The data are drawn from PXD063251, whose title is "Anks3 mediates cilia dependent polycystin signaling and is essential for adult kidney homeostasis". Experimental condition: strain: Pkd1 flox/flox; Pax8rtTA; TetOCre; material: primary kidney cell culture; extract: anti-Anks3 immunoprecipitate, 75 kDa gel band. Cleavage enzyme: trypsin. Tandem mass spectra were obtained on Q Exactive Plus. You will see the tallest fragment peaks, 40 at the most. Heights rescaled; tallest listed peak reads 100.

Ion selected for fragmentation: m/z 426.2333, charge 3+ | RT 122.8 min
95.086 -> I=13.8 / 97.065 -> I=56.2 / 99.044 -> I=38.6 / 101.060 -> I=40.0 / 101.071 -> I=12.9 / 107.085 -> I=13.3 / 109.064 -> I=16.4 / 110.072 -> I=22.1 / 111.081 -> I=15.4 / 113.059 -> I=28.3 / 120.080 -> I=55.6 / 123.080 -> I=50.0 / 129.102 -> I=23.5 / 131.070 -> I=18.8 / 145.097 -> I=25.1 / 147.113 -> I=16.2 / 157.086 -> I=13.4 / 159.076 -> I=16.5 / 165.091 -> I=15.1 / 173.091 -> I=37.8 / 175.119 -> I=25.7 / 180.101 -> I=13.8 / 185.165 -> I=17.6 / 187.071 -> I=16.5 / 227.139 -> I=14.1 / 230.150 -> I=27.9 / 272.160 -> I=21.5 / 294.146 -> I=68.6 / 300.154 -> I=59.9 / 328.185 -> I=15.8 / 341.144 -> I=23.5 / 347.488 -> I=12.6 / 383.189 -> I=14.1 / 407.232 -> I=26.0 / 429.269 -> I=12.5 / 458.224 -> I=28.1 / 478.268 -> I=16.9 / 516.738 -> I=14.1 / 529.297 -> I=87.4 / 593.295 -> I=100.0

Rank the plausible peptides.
{"TAVLDAIDALM(+15.99)K": 0.99}

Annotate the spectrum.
[(129.102, "y_1-H2O"), (145.097, "a_2"), (147.113, "y_1"), (173.091, "b_2"), (230.150, "y_2-CH4SO"), (272.160, "b_3"), (294.146, "y_2"), (300.154, "internal LDA"), (328.185, "internal VLD"), (407.232, "y_3"), (478.268, "y_4"), (529.297, "y_5-CH4SO"), (593.295, "y_5")]

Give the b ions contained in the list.
b2 and b3.

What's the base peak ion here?
Ion: y_5. m/z: 593.295. Corresponds to the last 5 residues (DALMK), charge 1+.